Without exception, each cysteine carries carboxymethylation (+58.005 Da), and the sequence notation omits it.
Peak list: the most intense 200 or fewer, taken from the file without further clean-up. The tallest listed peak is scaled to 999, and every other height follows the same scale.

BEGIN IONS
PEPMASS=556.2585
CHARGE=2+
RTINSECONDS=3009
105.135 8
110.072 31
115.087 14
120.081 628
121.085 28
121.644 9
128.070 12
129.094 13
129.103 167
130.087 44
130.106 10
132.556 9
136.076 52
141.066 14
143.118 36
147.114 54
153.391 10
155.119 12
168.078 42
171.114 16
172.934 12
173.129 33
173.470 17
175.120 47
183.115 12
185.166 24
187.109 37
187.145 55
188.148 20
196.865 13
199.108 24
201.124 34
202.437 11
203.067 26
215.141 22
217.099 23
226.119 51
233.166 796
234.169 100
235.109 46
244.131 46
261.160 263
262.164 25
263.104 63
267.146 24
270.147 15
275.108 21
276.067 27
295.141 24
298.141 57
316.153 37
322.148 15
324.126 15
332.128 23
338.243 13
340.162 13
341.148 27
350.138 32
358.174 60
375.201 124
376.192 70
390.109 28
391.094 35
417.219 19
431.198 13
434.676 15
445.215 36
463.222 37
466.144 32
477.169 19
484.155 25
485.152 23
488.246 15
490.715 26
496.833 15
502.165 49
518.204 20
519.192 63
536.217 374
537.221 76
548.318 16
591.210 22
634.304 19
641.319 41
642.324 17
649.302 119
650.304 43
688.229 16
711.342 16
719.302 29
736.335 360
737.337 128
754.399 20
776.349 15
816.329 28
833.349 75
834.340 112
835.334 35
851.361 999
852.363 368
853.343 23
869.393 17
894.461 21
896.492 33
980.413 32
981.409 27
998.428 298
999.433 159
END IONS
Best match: LFDSICNNK (99%)
Calculated mass: 1110.5016 Da
Precursor mass error: +0.8 ppm
Share of listed intensity explained: 82%
Bonds covered: 8 of 8
Fragment matches:
mz,ion
147.114,y1
375.201,y3
536.217,y4
649.302,y5
736.335,y6
998.428,y8
261.160,b2
376.192,b3
463.222,b4
851.361,b7
129.103,y1-H2O
130.087,y1-NH3
244.131,y2-NH3
518.204,y4-H2O
519.192,y4-NH3
980.413,y8-H2O
490.715,y8-H2O++
358.174,b3-H2O
445.215,b4-H2O
833.349,b7-H2O
834.340,b7-NH3
233.166,a2
173.129,SI-CO internal
183.115,SI-H2O internal
201.124,SI internal
203.067,DS internal
235.109,FD-CO internal
263.104,FD internal
275.108,IC internal
276.067,CN internal
298.141,DSI-H2O internal
316.153,DSI internal
332.128,FDS-H2O internal
350.138,FDS internal
390.109,CNN internal
477.169,DSIC internal
120.081,immonium F
121.085,immonium F M+1
130.106,y1-H2O M+1
234.169,a2 M+1
262.164,b2 M+1
537.221,y4 M+1
650.304,y5 M+1
737.337,y6 M+1
852.363,b7 M+1
981.409,y8-H2O M+1
999.433,y8 M+1

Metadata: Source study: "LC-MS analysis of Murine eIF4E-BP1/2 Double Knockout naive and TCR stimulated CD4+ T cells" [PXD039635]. The sample comes from Mus musculus. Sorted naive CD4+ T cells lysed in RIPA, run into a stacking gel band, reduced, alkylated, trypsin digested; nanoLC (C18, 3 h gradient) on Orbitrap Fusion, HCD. The sample: material: CD4+ T cells. The digest was prepared with trypsin. Mass spectrometer used: Orbitrap Fusion.